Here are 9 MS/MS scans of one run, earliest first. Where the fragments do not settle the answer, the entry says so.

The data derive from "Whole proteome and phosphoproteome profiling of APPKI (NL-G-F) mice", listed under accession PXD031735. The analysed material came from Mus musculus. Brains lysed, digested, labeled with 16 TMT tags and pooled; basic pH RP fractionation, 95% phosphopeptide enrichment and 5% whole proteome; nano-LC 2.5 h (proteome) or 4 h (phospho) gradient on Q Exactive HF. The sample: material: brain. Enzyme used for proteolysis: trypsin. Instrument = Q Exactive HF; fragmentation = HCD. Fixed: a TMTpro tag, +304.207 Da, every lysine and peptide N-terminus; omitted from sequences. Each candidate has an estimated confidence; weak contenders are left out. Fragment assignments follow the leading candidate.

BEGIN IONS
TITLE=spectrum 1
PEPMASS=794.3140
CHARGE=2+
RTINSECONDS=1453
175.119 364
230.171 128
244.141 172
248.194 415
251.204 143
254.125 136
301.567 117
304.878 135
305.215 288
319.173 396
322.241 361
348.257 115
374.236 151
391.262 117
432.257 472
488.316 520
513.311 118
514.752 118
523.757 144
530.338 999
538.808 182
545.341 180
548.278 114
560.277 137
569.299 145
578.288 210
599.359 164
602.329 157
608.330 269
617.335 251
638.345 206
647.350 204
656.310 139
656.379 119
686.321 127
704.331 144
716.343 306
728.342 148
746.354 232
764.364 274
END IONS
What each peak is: no ion series assigned
Candidate: unidentified

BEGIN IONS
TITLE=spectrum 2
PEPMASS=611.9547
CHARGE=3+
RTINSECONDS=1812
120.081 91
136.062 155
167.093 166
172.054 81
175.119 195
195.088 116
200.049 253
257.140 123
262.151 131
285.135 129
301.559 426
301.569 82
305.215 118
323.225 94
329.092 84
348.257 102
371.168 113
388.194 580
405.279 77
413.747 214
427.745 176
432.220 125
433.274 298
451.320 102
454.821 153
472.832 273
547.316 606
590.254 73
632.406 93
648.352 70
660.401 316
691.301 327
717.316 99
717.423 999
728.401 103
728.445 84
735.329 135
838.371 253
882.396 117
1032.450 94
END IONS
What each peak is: 175.119 is y1 +R | 262.151 is y2 +S | 433.274 is b1 +Q | 547.316 is b2 +N | 660.401 is b3 +L | 717.423 is b4 +G | 427.745 is b5 2+ +H | 432.220 is y4-H3PO4 | 735.329 is y7-H3PO4 | 882.396 is y8-H3PO4 | 405.279 is a1 | 632.406 is a3 | 167.093 is internal-GH-CO | 195.088 is internal-GH | 257.140 is internal-HF-CO | 285.135 is internal-HF | 120.081 is immonium F | 305.215 is intact tag
Candidate: QNLGHFTSDTS(+79.97)SR
Confidence in the match: moderate
Other contenders: QNLGHFTSDT(+79.97)SSR - very low; QNLGHFTSDTSS(+79.97)R - very low
Protein: Tomoregulin-1 (Tmeff1, Q6PFE7)
Residues: 358-370

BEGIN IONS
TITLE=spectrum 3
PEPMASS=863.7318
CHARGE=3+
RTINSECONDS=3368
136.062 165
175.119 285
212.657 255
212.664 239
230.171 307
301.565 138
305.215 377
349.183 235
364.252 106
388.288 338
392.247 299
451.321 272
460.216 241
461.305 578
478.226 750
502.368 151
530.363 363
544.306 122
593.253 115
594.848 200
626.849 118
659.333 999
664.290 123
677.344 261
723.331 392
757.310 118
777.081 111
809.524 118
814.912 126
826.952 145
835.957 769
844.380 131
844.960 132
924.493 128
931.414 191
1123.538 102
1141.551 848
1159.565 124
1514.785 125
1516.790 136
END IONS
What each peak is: 175.119 is y1 +R | 349.183 is y3 +SS | 478.226 is y4 +E | 593.253 is y5 +D | 664.290 is y6 +A | 392.247 is b1 +S | 460.216 is y4-H2O | 844.380 is y8-H3PO4 | 931.414 is y9-H3PO4 | 1141.551 is y11-H3PO4 | 835.957 is y13-H3PO4 2+ | 723.331 is b4-H3PO4 | 757.310 is b4-CH4SO | 626.849 is b6-H3PO4 2+ | 364.252 is a1 | 502.368 is internal-PK-CO | 530.363 is internal-PK | 305.215 is intact tag
Candidate: SM(+15.99)S(+79.97)DPKPLSPT(+79.97)ADESSR
Confidence in the match: low
Other contenders: SM(+15.99)S(+79.97)DPKPLS(+79.97)PTADESSR - very low
Protein: Protein piccolo (Pclo, Q9QYX7)
Residues: 3608-3624

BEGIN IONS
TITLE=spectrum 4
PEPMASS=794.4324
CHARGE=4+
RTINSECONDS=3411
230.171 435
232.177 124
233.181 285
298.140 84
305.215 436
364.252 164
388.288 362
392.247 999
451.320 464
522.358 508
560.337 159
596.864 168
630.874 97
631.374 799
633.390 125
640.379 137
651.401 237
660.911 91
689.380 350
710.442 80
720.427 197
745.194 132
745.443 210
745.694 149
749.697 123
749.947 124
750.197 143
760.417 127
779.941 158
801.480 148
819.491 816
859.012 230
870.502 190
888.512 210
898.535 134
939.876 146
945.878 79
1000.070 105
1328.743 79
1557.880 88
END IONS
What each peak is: no ion series assigned
Candidate: unassigned

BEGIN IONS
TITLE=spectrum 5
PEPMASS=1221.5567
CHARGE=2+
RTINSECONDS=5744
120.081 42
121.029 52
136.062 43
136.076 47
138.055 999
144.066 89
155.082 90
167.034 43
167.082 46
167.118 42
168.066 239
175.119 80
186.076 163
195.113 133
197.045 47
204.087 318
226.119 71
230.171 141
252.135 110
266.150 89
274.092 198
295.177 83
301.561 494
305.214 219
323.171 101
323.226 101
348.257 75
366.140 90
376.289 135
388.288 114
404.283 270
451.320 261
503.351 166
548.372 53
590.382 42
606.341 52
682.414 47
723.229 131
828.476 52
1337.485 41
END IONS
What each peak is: no ion series assigned
Candidate: no confident match

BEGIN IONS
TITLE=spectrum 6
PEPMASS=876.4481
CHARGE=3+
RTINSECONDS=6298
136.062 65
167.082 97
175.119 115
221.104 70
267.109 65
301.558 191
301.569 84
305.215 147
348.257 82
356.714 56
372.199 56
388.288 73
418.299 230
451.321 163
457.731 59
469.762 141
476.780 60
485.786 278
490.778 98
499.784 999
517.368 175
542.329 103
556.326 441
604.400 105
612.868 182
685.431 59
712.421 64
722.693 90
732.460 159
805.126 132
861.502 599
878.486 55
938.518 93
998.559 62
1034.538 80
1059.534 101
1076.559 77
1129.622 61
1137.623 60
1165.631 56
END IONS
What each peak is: 175.119 is y1 +R | 418.299 is b1 +L | 517.368 is b2 +V | 604.400 is b3 +S | 732.460 is b4 +Q | 861.502 is b5 +E | 998.559 is b6 +H | 499.784 is b6 2+ | 556.326 is b7 2+ +L | 612.868 is b8 2+ +L | 372.199 is y3-H3PO4 | 712.421 is y6-H3PO4 | 356.714 is y6-H3PO4 2+ | 938.518 is y8-H3PO4 | 469.762 is y8-H3PO4 2+ | 490.778 is b6-H2O 2+ | 267.109 is internal-EH | 305.215 is intact tag
Candidate: LVSQEHLLLSS(+79.97)PEALRQS(+79.97)R
Confidence in the match: high
Other contenders: LVSQEHLLLS(+79.97)SPEALRQS(+79.97)R - very low
Precursor error: +0.7 ppm
Intensity explained: 64%
Protein: Protein shisa-7 (Shisa7, Q8C3Q5)
Residues: 428-446
Residues whose order the peaks leave open: L9-S18

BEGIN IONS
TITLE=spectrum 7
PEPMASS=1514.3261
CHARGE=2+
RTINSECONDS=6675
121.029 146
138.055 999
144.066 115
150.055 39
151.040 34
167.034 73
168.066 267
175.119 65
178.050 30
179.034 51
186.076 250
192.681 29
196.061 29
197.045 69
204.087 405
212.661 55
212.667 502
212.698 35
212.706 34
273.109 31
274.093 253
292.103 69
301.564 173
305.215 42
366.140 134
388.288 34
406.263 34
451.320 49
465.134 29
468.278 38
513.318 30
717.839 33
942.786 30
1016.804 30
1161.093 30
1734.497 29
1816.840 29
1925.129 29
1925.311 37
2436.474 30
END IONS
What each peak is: no ion series assigned
Candidate: unassigned

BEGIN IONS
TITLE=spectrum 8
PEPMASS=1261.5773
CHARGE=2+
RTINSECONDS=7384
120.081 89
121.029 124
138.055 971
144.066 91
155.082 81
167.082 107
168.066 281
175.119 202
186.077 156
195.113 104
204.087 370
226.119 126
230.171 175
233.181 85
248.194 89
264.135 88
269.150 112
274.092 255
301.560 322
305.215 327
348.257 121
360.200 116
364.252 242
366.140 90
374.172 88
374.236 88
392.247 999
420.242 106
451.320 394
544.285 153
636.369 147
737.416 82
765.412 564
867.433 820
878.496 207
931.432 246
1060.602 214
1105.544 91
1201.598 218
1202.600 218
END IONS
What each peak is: no ion series assigned
Candidate: no peptide assigned

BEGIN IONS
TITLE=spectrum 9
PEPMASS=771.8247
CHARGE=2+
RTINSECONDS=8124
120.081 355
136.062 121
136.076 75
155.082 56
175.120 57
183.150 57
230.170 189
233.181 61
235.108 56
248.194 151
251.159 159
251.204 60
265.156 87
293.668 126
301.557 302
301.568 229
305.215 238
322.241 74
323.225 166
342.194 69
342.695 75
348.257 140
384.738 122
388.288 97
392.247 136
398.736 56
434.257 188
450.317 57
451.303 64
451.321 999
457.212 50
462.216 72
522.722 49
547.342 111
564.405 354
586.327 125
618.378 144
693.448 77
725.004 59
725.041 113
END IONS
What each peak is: no ion series assigned
Candidate: not identified